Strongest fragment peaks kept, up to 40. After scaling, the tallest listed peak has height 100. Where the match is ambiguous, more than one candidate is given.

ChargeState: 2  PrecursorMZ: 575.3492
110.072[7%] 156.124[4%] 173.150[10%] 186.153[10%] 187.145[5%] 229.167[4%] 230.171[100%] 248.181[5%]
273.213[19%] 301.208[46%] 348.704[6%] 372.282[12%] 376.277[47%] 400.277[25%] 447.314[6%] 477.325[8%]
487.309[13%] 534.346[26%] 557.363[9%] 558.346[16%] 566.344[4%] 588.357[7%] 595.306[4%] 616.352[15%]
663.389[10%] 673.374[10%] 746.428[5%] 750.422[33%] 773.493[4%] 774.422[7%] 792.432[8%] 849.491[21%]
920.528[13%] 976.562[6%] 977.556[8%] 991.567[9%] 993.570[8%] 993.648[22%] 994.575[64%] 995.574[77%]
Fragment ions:
  230.171 tag ion
  273.213 a1
  301.208 b1
  372.282 a2
  376.277 y1
  400.277 b2
  477.325 y2
  534.346 y3
  566.344 p-H2O^2+
  588.357 a4
  616.352 b4
  673.374 b5
  746.428 a6
  750.422 y5
  774.422 b6
  849.491 y6
Proposed peptides: {"[TMT6plex]-AVQ[Deamidated]SGTK[TMT6plex]": 0.60, "[TMT6plex]-AVSQ[Deamidated]GTK[TMT6plex]": 0.40}
Measured neutral mass: 1148.684 Da

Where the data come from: The material is from Mus musculus. The study examines signaling changes underlying beta-cell dysfunction in obese diabetic db/db mice and their recovery toward a normal phenotype when moved from a hyperglycemic to a euglycemic environment. Pancreatic islets from db/db and wild-type mice were profiled by TMT-based quantitative phosphoproteomics and sialylated N-glycopeptide proteomics. Conditions of this sample: strain: C57BL/6J; material: pancreatic islets.